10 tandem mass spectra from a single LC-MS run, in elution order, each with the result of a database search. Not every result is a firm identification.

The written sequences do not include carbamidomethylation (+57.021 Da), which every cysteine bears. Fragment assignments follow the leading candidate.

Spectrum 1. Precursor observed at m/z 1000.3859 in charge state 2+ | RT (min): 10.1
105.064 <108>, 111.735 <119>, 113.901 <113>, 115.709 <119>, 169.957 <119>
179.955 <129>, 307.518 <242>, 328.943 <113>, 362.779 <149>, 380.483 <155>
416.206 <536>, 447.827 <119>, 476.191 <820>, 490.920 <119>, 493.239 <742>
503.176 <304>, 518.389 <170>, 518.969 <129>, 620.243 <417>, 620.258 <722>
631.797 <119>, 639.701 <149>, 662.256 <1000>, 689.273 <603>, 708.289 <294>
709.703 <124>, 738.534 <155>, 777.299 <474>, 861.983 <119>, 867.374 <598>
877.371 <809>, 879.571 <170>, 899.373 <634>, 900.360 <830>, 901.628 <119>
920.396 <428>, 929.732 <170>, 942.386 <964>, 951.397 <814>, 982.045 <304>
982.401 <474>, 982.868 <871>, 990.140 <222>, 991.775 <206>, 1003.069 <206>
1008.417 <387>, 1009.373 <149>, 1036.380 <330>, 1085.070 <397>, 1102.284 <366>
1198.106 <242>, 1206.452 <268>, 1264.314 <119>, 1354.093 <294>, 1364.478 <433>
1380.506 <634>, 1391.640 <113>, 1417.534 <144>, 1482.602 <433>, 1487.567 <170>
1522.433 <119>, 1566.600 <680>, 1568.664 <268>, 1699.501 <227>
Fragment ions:
416.206 → y4
1206.452 → y12
1380.506 → y14
1566.600 → y16
620.258 → b7
982.401 → b11
1417.534 → b16
920.396 → y10-H3PO4
503.176 → b6-H2O
689.273 → b8-H2O
877.371 → b10-H2O
951.397 → prec-H3PO4++
Peptide: DSGSSSVSSTSSSSSSS(ph)PGDK (0.55); or DSGSSSVSSTSSSSSS(ph)SPGDK (0.10); or DSGSSSVSSTSSSSS(ph)SSPGDK (0.10); or DSGSSSVSSTSSSS(ph)SSSPGDK (0.05)
Positional isomers that this scan does not fully resolve.
From protein: Zinc finger protein 703 (ZNF703, Q9H7S9)
Position in protein: 169-189
Protein's organism: Homo sapiens

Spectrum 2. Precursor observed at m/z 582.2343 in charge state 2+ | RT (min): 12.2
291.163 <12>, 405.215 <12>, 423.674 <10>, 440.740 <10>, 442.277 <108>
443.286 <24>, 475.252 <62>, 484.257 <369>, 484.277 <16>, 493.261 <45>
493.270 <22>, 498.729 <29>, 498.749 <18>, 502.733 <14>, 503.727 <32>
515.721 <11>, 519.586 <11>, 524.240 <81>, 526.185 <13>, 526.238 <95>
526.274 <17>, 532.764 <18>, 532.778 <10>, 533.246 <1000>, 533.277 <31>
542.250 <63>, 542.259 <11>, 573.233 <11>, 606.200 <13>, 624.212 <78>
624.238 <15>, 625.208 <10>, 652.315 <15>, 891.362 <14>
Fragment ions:
442.277 → y4
498.729 → y9++
624.212 → b6-H3PO4
891.362 → b9-H3PO4
533.246 → prec-H3PO4++
573.233 → prec-H2O++
Peptide: S(ph)RSGSS(ph)PGLR (0.55); or SRS(ph)GSS(ph)PGLR (0.10); or S(ph)RSGS(ph)SPGLR (0.10); or SRSGS(ph)S(ph)PGLR (0.05)
Positional isomers that this scan does not fully resolve.

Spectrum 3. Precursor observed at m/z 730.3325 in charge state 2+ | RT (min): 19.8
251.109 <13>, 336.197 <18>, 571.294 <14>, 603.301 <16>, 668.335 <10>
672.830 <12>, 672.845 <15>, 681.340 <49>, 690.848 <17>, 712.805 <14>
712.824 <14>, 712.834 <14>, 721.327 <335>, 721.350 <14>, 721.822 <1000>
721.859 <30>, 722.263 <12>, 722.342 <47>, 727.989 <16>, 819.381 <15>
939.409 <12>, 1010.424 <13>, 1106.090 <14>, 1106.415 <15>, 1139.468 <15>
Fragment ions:
603.301 → y5
819.381 → y7
939.409 → b7-NH3
1010.424 → b8-NH3
1139.468 → b9-NH3
681.340 → prec-H3PO4++
721.327 → prec-H2O++
721.822 → prec-NH3++
Peptide: QRLY(ph)SEVAEER (0.60)

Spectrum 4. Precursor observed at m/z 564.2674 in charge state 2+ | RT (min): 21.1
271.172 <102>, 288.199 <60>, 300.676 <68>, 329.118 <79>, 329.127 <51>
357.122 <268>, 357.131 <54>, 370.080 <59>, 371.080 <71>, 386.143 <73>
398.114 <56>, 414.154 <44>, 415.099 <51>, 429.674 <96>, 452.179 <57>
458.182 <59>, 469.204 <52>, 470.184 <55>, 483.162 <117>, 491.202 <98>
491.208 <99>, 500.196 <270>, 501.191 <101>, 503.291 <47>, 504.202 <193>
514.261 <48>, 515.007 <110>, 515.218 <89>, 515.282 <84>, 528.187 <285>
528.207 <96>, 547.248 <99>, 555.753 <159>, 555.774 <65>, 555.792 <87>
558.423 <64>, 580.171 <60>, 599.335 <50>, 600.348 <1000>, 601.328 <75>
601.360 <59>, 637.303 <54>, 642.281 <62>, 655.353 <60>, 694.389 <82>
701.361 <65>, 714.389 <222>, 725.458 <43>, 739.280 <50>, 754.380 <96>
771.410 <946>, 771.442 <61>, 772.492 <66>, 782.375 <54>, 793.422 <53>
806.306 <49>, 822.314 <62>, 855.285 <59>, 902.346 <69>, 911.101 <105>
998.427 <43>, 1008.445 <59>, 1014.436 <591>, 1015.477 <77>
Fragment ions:
288.199 → y2
503.291 → y4
600.348 → y5
300.676 → y5++
714.389 → y6
771.410 → y7
1014.436 → y8
357.122 → b2
528.187 → b4
739.280 → b6
271.172 → y2-NH3
754.380 → y7-NH3
822.314 → b7-H2O
329.127 → a2
386.143 → a3
515.282 → prec-H3PO4++
555.753 → prec-NH3++
415.099 → Y(ph)GN internal
Peptide: LY(ph)GNPNTLR (0.99)
Mods: phosphorylation on Y2
Monoisotopic mass: 1126.5172 Da
Share of listed intensity explained: 54%
From protein: Tubulin-specific chaperone C (TBCC, Q15814)
Position in protein: 218-226
Protein's organism: Homo sapiens

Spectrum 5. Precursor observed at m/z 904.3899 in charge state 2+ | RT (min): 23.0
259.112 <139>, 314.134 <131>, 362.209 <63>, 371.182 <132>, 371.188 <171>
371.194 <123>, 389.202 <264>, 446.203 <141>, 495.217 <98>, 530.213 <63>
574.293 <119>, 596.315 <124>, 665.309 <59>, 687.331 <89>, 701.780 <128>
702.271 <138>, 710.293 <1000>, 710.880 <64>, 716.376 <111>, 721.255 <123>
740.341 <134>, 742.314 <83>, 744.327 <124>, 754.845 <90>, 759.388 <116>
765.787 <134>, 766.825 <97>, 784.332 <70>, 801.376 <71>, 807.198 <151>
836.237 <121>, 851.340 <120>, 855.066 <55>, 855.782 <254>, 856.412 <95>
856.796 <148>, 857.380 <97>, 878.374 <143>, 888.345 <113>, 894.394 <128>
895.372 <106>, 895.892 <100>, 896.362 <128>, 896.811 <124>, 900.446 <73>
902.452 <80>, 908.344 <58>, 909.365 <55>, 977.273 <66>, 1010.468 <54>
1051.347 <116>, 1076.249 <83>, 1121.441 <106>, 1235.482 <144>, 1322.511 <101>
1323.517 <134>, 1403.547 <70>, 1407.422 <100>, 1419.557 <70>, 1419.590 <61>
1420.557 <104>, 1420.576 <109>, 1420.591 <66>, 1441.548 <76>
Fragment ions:
665.309 → y7
908.344 → y8
1121.441 → y10
1235.482 → y11
1322.511 → y12
1419.557 → y13
710.293 → y13++
766.825 → y14++
389.202 → b4
687.331 → b7
801.376 → b8
900.446 → b9
701.780 → y13-NH3++
371.194 → b4-H2O
784.332 → b8-NH3
895.372 → prec-H2O++
895.892 → prec-NH3++
1323.517 → y12 13C
1420.557 → y13 13C
Peptide: SSTIPSNNVY(ph)SGGSMAR (0.99)
Mods: phosphorylation on Y10
Monoisotopic mass: 1806.7608 Da
Share of listed intensity explained: 37%
From protein: Serine/threonine-protein kinase MARK1 (MARK1, Q9P0L2)
Position in protein: 485-501
Protein's organism: Homo sapiens

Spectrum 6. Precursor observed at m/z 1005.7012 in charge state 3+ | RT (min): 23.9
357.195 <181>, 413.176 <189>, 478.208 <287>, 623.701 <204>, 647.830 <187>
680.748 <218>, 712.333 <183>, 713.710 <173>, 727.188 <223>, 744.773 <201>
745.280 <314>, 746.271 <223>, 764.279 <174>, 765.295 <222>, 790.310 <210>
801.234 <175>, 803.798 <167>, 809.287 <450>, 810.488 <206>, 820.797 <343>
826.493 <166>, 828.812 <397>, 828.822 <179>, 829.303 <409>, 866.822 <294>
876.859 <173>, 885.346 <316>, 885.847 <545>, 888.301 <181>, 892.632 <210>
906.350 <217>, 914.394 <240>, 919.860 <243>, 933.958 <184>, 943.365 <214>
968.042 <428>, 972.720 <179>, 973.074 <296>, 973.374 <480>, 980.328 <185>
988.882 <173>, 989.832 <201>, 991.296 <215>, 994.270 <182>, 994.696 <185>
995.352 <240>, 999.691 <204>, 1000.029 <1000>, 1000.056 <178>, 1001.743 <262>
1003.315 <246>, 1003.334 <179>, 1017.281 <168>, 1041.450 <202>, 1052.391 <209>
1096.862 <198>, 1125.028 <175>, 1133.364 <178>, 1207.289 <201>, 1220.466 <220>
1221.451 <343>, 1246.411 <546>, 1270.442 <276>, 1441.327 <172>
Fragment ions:
478.208 → y4
888.301 → y7
1003.334 → y8
1246.411 → y10
623.701 → y10++
744.773 → y12++
809.287 → y13++
413.176 → b4
1041.450 → b10
764.279 → b13++
828.812 → b14++
885.346 → b15++
790.310 → y7-H3PO4
1220.466 → b21-H3PO4++
999.691 → prec-H2O+++
1000.029 → prec-NH3+++
745.280 → y12++ 13C
885.847 → b15++ 13C
Peptide: HSTSPSLDSEY(ph)NEELNEDDS(ph)QSDEK (0.70); or HSTSPSLDSEY(ph)NEELNEDDSQS(ph)DEK (0.20)
Positional isomers that this scan does not fully resolve.
From protein: Replication factor C subunit 1 (RFC1, P35251)
Position in protein: 1085-1109
Protein's organism: Homo sapiens

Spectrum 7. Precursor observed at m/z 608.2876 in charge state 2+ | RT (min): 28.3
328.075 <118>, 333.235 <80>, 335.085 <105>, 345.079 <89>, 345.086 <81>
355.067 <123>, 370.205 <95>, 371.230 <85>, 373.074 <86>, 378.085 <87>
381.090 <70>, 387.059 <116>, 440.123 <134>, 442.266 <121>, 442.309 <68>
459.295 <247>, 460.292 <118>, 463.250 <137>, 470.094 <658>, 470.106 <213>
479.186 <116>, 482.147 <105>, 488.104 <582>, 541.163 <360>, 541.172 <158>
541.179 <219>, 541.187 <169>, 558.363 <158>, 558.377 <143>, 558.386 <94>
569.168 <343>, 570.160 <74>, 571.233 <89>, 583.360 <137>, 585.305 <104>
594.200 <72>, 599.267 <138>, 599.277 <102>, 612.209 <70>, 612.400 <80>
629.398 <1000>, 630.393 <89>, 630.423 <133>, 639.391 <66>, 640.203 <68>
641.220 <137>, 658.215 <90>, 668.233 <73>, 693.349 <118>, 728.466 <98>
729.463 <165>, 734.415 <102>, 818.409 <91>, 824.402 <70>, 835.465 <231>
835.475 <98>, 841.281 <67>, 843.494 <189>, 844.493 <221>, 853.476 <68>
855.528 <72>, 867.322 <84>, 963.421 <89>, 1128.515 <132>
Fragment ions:
459.295 → y4
558.363 → y5
629.398 → y6
728.466 → y7
843.494 → y8
373.074 → b2
488.104 → b3
658.215 → b5
442.266 → y4-NH3
355.067 → b2-H2O
470.094 → b3-H2O
569.168 → b4-H2O
640.203 → b5-H2O
867.322 → b7-H2O
345.086 → a2
599.277 → prec-H2O++
Peptide: EY(ph)DVAVQAIK (0.99)
Mods: phosphorylation on Y2
Monoisotopic mass: 1214.5584 Da
Share of listed intensity explained: 42%
From protein: Cohesin subunit SA-2 (STAG2, Q8N3U4)
Position in protein: 383-392
Protein's organism: Homo sapiens

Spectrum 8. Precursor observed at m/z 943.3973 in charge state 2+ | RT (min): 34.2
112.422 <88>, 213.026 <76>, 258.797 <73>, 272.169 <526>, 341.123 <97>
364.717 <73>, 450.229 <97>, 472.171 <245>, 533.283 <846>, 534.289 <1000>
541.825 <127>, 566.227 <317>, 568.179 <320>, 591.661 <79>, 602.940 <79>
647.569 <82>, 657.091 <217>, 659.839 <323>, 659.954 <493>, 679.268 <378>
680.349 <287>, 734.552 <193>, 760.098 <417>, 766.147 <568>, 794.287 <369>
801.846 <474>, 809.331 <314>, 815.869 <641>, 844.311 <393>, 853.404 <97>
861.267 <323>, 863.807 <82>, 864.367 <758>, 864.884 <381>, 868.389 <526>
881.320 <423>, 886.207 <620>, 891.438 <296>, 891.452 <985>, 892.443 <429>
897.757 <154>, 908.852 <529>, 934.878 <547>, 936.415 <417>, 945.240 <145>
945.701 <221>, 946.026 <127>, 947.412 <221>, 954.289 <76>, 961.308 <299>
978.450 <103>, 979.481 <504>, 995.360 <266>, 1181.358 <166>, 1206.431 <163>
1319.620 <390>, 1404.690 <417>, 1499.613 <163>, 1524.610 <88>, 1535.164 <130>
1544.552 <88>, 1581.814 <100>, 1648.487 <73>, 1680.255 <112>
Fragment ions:
533.283 → y4
680.349 → y5
891.452 → y7
1499.613 → y12
864.367 → y14++
568.179 → b5
794.287 → b7
995.360 → b9
1206.431 → b11
934.878 → prec-NH3++
Peptide: SANNT(ph)PENSPNFPNFR (0.60); or S(ph)ANNTPENSPNFPNFR (0.20); or SANNTPENS(ph)PNFPNFR (0.05)
Positional isomers that this scan does not fully resolve.
From protein: Bromodomain adjacent to zinc finger domain protein 1A (BAZ1A, Q9NRL2)
Position in protein: 1363-1378
Protein's organism: Homo sapiens

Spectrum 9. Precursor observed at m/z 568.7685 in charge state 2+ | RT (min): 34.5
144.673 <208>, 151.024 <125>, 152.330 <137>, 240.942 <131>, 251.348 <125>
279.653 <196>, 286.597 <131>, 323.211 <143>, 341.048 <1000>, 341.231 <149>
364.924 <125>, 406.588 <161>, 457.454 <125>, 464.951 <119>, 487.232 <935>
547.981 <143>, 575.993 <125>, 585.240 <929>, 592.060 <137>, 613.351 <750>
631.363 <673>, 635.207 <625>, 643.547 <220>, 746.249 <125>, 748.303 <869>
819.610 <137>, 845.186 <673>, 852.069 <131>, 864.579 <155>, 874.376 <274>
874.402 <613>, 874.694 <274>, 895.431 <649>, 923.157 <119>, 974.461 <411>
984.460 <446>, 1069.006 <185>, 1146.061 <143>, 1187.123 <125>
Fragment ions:
631.363 → y5
874.402 → y6
487.232 → y7++
635.207 → b4
748.303 → b5
613.351 → y5-H2O
Peptide: YVY(ph)ELLEK (0.99)
Mods: phosphorylation on Y3
Monoisotopic mass: 1135.5202 Da
Share of listed intensity explained: 35%
From protein: Cotranscriptional regulator ARB2A (ARB2A, Q8WUF8)
Position in protein: 108-115
Protein's organism: Homo sapiens

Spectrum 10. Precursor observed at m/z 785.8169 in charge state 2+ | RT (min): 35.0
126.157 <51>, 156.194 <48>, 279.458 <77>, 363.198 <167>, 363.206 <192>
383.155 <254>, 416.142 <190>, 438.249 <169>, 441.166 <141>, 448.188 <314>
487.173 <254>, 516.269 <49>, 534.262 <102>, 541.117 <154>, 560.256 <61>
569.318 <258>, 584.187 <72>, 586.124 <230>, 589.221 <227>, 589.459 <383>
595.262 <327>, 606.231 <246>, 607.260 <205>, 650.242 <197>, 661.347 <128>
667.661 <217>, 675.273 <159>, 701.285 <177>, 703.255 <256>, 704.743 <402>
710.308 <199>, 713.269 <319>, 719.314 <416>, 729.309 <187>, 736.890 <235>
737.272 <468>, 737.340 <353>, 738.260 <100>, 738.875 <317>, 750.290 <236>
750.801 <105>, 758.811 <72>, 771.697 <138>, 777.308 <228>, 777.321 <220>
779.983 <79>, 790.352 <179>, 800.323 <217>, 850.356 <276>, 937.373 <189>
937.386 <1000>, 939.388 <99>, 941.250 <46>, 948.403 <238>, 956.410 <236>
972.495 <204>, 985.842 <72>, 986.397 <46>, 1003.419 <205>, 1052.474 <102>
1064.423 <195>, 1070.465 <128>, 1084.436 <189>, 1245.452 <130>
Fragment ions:
363.198 → y3
606.231 → y4
737.272 → y5
850.356 → y6
937.386 → y7
1084.436 → y8
750.290 → y12++
487.173 → b5
713.269 → y11-NH3++
703.255 → b7-H2O
777.308 → prec-NH3++
416.142 → GEND internal
Peptide: AGENDFSIMY(ph)STR (0.99)
Mods: phosphorylation on Y10
Monoisotopic mass: 1569.6171 Da
Share of listed intensity explained: 29%
From protein: Histone-lysine N-methyltransferase KMT5C (KMT5C, Q86Y97)
Position in protein: 155-167
Protein's organism: Homo sapiens

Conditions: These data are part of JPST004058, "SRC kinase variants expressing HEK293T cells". The sample under study is from Homo sapiens. Experimental condition: strain: HEK293T; material: cell lysate; extract: TiO2 phosphopeptide enrichment. The protease here was trypsin.